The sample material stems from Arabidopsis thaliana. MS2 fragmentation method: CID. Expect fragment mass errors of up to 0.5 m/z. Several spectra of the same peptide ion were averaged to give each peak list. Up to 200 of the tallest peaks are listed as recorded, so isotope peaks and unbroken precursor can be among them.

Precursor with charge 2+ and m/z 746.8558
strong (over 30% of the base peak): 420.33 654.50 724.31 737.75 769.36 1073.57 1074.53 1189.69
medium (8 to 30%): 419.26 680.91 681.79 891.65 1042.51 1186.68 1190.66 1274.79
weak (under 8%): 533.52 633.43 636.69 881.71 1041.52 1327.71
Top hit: (itraq8)-DYADLC(cam)FER (secure, 99%)
Mods: an iTRAQ 8-plex tag on the N-terminus and carbamidomethylation on C6 | Molecular formula: C58[13C]7H97N16[15N]O21S | Theoretical neutral mass: 1491.6971 Da | Matched intensity: 81% | Protein match: Myrosinase 2 (TGG2, Q9C5C2)
Fragment ions: 420.33: b1 | 636.69: b3-H2O | 654.50: b3 | 724.31: y5 | 737.75: parent-H2O(2+) | 769.36: b4 | 1042.51: b6 | 1073.57: y8 | 1074.53: y8+i | 1189.69: b7 | 1190.66: b7+i